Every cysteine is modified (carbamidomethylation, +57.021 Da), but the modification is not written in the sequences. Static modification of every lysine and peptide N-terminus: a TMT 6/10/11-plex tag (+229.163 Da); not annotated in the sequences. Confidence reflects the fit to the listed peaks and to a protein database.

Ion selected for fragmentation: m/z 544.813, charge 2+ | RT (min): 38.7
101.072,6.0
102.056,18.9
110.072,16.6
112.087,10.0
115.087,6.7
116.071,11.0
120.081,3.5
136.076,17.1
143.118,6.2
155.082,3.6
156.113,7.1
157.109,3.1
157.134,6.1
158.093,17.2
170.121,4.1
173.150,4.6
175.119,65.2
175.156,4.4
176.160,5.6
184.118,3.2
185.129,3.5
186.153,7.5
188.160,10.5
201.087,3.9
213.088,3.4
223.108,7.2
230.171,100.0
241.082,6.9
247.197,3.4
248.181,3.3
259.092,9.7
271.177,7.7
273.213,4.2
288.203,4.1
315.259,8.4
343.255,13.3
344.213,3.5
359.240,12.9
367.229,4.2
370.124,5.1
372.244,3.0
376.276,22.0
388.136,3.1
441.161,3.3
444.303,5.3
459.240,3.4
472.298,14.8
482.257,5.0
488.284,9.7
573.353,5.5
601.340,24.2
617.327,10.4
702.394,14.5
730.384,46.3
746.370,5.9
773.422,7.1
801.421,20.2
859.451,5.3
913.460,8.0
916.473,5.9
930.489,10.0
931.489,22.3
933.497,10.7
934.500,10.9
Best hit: LEEEALR [0.99]
PTMs: only the fixed ones; Share of listed intensity explained: 57%; Bond coverage: 6 of 6; From protein: Coiled-coil domain-containing protein 12 (Ccdc12, Q8R344); Location: 11-17
Fragment assignments:
- y1, 175.12
- y2, 288.20
- y3, 359.24
- y4, 488.28
- y5, 617.33
- y6, 746.37
- b1, 343.26
- b2, 472.30
- b3, 601.34
- b4, 730.38
- b5, 801.42
- y1-H2O, 157.11
- y1-NH3, 158.09
- y2-NH3, 271.18
- a1, 315.26
- a2, 444.30
- a5, 773.42
- internal EEE-H2O, 370.12
- internal EEE, 388.14
- imm. E, 102.06
- imm. R-NH3, 112.09
- intact tag, 230.17

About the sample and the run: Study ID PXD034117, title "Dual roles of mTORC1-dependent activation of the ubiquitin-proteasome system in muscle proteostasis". The sample is from Mus musculus. Gastrocnemius or tibialis anterior lysed in SDC, trypsin digested, TMT 10-plex labeled, high-pH fractionated into 12 fractions; nanoLC (EASY-nLC 1000, C18, 90 min gradient) on Q Exactive HF, HCD. Conditions of this sample: material: skeletal muscle. Digestion of the proteins employed trypsin. For these measurements the instrument was Q Exactive HF.